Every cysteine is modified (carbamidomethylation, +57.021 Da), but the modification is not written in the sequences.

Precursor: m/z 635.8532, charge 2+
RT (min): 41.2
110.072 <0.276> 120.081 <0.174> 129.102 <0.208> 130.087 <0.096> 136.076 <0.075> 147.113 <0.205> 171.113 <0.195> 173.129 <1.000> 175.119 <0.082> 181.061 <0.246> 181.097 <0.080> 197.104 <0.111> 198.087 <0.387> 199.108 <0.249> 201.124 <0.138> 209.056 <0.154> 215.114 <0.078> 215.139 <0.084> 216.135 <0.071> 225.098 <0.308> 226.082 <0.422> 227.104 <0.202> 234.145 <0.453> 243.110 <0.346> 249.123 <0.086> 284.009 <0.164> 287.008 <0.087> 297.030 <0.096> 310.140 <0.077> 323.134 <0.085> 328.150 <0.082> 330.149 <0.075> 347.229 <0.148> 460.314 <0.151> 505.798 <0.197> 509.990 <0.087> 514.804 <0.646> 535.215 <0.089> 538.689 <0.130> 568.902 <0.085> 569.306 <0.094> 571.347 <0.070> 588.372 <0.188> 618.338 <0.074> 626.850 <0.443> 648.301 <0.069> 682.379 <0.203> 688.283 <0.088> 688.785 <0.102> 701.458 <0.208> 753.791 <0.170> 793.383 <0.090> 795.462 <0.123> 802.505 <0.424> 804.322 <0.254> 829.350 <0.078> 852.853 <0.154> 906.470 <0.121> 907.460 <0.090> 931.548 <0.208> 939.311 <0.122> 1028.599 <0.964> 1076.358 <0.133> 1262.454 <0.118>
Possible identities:
1) QNPQ[Deamidated]TLQLISK | 0.99
Mass error: -0.8 ppm | Explained intensity: 66% | Bonds covered: 9 of 10 | From protein: Mediator of RNA polymerase II transcription subunit 17 (MED17, Q9NVC6) | Location: 139-149 | Order not fixed by the main ion series: Q1-N2
Labelled peaks:
110.072 <0.276> [?] 120.081 <0.174> [?] 129.102 <0.208> [y1-H2O] 130.087 <0.096> [y1-NH3] 136.076 <0.075> [?] 147.113 <0.205> [y1] 171.113 <0.195> [?] 173.129 <1.000> [IS-CO internal] 175.119 <0.082> [?] 181.061 <0.246> [?] 181.097 <0.080> [?] 197.104 <0.111> [?] 198.087 <0.387> [?] 199.108 <0.249> [PQ[Deamidated]-CO internal] 201.124 <0.138> [IS internal] 209.056 <0.154> [?] 215.114 <0.078> [a2] 215.139 <0.084> [TL internal] 216.135 <0.071> [y2-H2O] 225.098 <0.308> [b2-H2O] 226.082 <0.422> [b2-NH3] 227.104 <0.202> [PQ[Deamidated] internal] 234.145 <0.453> [y2] 243.110 <0.346> [b2] 249.123 <0.086> [?] 284.009 <0.164> [?] 287.008 <0.087> [?] 297.030 <0.096> [?] 310.140 <0.077> [PQ[Deamidated]T-H2O internal] 323.134 <0.085> [b3-NH3] 328.150 <0.082> [PQ[Deamidated]T internal] 330.149 <0.075> [?] 347.229 <0.148> [y3] 460.314 <0.151> [y4] 505.798 <0.197> [y9-H2O 2+] 509.990 <0.087> [?] 514.804 <0.646> [y9 2+] 535.215 <0.089> [?] 538.689 <0.130> [?] 568.902 <0.085> [?] 569.306 <0.094> [?] 571.347 <0.070> [y5-NH3] 588.372 <0.188> [y5] 618.338 <0.074> [?] 626.850 <0.443> [parent-H2O 2+] 648.301 <0.069> [?] 682.379 <0.203> [PQ[Deamidated]TLQL internal] 688.283 <0.088> [?] 688.785 <0.102> [?] 701.458 <0.208> [y6] 753.791 <0.170> [?] 793.383 <0.090> [b7-H2O] 795.462 <0.123> [?] 802.505 <0.424> [y7] 804.322 <0.254> [?] 829.350 <0.078> [?] 852.853 <0.154> [?] 906.470 <0.121> [b8-H2O] 907.460 <0.090> [b8-NH3] 931.548 <0.208> [y8] 939.311 <0.122> [?] 1028.599 <0.964> [y9] 1076.358 <0.133> [?] 1262.454 <0.118> [?]

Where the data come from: This sample is of Homo sapiens origin. Enzymatic digestion was performed using trypsin. The method of fragmentation was HCD.